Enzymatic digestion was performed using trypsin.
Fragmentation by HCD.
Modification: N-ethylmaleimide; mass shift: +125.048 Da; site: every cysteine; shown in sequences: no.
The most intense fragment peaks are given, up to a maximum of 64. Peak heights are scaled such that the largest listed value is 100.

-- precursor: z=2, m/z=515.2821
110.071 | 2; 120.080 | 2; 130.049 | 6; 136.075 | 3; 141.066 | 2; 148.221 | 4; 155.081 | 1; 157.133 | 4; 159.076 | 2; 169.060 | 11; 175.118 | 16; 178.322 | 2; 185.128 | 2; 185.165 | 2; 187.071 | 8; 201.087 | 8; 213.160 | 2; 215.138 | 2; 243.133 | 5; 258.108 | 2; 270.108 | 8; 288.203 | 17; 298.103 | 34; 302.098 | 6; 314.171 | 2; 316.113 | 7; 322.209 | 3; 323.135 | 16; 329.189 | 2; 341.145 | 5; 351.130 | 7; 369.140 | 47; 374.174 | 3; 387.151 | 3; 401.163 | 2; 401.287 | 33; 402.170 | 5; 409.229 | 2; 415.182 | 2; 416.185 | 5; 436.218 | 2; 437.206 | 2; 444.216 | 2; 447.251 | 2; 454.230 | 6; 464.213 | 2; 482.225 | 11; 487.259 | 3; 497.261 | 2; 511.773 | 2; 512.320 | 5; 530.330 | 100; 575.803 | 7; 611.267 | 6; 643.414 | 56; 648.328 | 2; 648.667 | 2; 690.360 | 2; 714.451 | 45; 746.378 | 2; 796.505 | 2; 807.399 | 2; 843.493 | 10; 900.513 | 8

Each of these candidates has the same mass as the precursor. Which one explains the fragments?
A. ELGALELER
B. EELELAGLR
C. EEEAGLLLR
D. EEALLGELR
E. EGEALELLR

EGEALELLR, candidate E. Number of matched b and y ions: 3 for A, 3 for B, 4 for C, 3 for D and 12 for E.

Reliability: 0.99
What each peak is: y1 = 175.12 | y2 = 288.20 | y3 = 401.29 | y4 = 530.33 | y5 = 643.41 | y5²⁺ = 322.21 | y6 = 714.45 | y7 = 843.49 | y8 = 900.51 | b2 = 187.07 | b3 = 316.11 | b4 = 387.15 | y4-H2O = 512.32 | b2-H2O = 169.06 | b3-H2O = 298.10 | b4-H2O = 369.14 | b5-H2O = 482.23 | b6-H2O = 611.27 | a2 = 159.08 | internal AL-CO = 157.13 | internal AL = 185.13 | internal EA = 201.09 | internal LE-CO = 215.14 | internal LE = 243.13 | internal GEA = 258.11 | internal EAL = 314.17